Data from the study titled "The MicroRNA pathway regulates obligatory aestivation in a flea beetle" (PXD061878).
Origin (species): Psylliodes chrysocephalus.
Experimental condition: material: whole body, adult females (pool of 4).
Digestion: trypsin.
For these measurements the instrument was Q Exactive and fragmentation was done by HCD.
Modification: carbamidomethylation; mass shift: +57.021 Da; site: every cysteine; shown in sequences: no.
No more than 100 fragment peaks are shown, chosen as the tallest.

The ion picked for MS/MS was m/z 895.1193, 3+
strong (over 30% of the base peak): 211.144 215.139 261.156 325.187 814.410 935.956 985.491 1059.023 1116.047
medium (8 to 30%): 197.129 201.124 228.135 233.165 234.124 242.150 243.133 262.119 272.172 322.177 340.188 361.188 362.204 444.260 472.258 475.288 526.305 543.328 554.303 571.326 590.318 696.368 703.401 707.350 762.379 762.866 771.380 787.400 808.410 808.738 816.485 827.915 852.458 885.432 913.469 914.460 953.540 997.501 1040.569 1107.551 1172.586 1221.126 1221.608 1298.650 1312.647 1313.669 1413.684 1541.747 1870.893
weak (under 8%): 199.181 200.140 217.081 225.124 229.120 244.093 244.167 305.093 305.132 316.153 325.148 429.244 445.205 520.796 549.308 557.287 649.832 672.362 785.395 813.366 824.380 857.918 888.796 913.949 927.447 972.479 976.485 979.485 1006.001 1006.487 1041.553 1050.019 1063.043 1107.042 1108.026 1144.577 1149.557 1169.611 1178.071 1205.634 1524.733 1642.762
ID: ELPLNFVTDIQDEESHILDLTGGK
Reliability: high, 99%
Mods: none
Monoisotopic mass: 2682.3388 Da
Mass error: -1.0 ppm
Intensity explained: 77%
Backbone bonds with an ion: 20 of 23
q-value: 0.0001
Protein's organism: Psylliodes chrysocephalus
Observed mass: 2682.336 Da
Stretches of unproven order: E1-L2, G22-K24
Peak labels: 261.156 [y3] | 362.204 [y4] | 475.288 [y5] | 590.318 [y6] | 703.401 [y7] | 816.485 [y8] | 953.540 [y9] | 1040.569 [y10] | 520.796 [y10^2+] | 1169.611 [y11] | 1298.650 [y12] | 649.832 [y12^2+] | 1413.684 [y13] | 707.350 [y13^2+] | 1541.747 [y14] | 771.380 [y14^2+] | 827.915 [y15^2+] | 885.432 [y16^2+] | 1870.893 [y17] | 935.956 [y17^2+] | 985.491 [y18^2+] | 1059.023 [y19^2+] | 1116.047 [y20^2+] | 1172.586 [y21^2+] | 1221.126 [y22^2+] | 814.410 [y22^3+] | 243.133 [b2] | 340.188 [b3] | 1524.733 [y14-17] | 762.379 [y14-18^2+] | 762.866 [y14-17^2+] | 927.447 [y17-17^2+] | 976.485 [y18-18^2+] | 1050.019 [y19-18^2+] | 1107.042 [y20-18^2+] | 1107.551 [y20-17^2+] | 225.124 [b2-18] | 322.177 [b3-18] | 549.308 [b5-18] | 696.368 [b6-18] | 215.139 [a2] | 200.140 [internal LN-28] | 201.124 [internal VT] | 211.144 [internal LP] | 217.081 [internal TD] | 228.135 [internal LN] | 229.120 [internal DI] | 234.124 [internal NF-28] | 242.150 [internal IQ] | 244.093 [internal QD] | 262.119 [internal NF] | 316.153 [internal VTD] | 325.187 [internal PLN] | 361.188 [internal NFV] | 472.258 [internal PLNF] | 571.326 [internal PLNFV]